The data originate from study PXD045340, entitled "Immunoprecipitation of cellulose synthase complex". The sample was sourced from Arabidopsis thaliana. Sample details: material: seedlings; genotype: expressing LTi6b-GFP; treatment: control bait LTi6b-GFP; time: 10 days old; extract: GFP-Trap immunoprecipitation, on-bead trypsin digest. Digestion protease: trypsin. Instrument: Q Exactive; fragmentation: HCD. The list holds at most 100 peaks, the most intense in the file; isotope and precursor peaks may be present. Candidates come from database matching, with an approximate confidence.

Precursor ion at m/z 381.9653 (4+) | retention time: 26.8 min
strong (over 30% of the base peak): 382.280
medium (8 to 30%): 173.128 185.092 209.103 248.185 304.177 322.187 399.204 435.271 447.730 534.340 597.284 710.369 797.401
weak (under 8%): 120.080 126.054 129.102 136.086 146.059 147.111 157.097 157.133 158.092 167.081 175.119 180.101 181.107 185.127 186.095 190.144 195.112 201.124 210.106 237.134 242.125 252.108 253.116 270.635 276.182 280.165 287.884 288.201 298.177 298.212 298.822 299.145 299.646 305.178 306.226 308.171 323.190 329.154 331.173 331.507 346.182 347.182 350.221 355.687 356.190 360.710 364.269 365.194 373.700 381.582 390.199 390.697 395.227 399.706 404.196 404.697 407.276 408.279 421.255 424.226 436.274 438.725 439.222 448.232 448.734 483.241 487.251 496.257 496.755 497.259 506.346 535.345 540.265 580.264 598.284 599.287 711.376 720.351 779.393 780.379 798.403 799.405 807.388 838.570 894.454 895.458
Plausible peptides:
1. HALIVPPSLGGHGNR: 0.99
Mods: none
Molecular formula: C67H109N23O18
Calculated mass: 1523.8321 Da
Precursor mass error: +0.0 ppm
Bond coverage: 12 of 14
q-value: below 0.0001
Neutral mass: 1523.832 Da
Order taken from the database: H1-A2, G13-N14
Peak assignments:
157.097 int(PS-28)
157.133 int(AL-28)
158.092 y1-17
167.081 int(PS-18)
173.128 int(SL-28)
175.119 y1
181.107 a2
185.092 int(PS)
185.127 int(AL)
186.095 int(PS) isotope
195.112 int(PP)
201.124 int(SL)
209.103 b2
210.106 b2 isotope
242.125 y4^2
252.108 int(GGH)
270.635 y5^2
280.165 int(PSL-18)
298.177 int(PSL)
298.212 int(ALI)
298.822 y9^3
299.145 y6^2
299.646 y6^2 isotope
304.177 b3-18
305.178 b3-18 isotope
322.187 b3
323.190 b3 isotope
329.154 y3-17
331.173 y10^3
331.507 y10^3 isotope
346.182 y3
347.182 y3 isotope
355.687 y7^2
356.190 y7^2 isotope
365.194 int(LGGH)
390.199 y8-18^2
390.697 y8-18^2 isotope
395.227 int(PPSL)
399.204 y8^2
399.706 y8^2 isotope
407.276 a4
408.279 a4 isotope
435.271 b4
436.274 b4 isotope
438.725 y9-18^2
439.222 y9-18^2 isotope
447.730 y9^2
448.232 y9^2 isotope
448.734 y9^2 2nd isotope
483.241 y4
487.251 y10-18^2
496.257 y10^2
496.755 y10^2 isotope
497.259 y10^2 2nd isotope
506.346 a5
534.340 b5
535.345 b5 isotope
540.265 y5
580.264 y6-17
597.284 y6
598.284 y6 isotope
599.287 y6 2nd isotope
710.369 y7
711.376 y7 isotope
779.393 y8-18
780.379 y8-17
797.401 y8
798.403 y8 isotope
799.405 y8 2nd isotope
894.454 y9
895.458 y9 isotope